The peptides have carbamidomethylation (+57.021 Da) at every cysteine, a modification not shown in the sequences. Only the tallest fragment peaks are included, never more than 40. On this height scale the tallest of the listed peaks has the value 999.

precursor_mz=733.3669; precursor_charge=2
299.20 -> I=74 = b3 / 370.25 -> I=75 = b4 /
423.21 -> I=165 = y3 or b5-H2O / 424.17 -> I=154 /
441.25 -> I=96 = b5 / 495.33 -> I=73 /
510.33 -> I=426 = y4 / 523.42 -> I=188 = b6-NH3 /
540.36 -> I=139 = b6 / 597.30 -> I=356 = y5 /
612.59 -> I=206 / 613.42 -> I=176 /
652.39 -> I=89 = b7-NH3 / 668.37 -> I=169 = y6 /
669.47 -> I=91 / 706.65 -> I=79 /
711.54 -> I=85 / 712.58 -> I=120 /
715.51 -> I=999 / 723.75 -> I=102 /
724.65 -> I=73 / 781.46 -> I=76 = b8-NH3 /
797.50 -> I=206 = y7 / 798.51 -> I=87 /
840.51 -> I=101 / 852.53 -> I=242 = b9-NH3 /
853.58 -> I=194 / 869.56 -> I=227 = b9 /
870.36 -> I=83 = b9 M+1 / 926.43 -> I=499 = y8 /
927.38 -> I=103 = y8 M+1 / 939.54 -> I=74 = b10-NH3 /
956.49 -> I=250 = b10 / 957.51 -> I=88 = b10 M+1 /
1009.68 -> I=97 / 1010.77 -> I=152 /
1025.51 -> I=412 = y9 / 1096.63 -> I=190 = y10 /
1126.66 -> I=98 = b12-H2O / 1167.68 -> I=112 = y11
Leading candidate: ANLAAVEEASSTFR [0.99]
Modifications: none
Chemical formula: C62H100N18O23
Mass error: -1.1 ppm
Bond coverage: 8 of 13
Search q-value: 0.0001
Measured neutral mass: 1464.719 Da
Order not fixed by the main ion series: A1-L3, S11-R14

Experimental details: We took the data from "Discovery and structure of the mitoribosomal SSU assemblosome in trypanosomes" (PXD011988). Sample species: Trypanosoma brucei brucei TREU927. Sample details: strain: TREU927; material: affinity-purified mitoribosomal small subunit assembly intermediate. Enzyme: trypsin. Note that the instrument was LTQ Orbitrap Elite. Fragment tolerance: 0.5 m/z.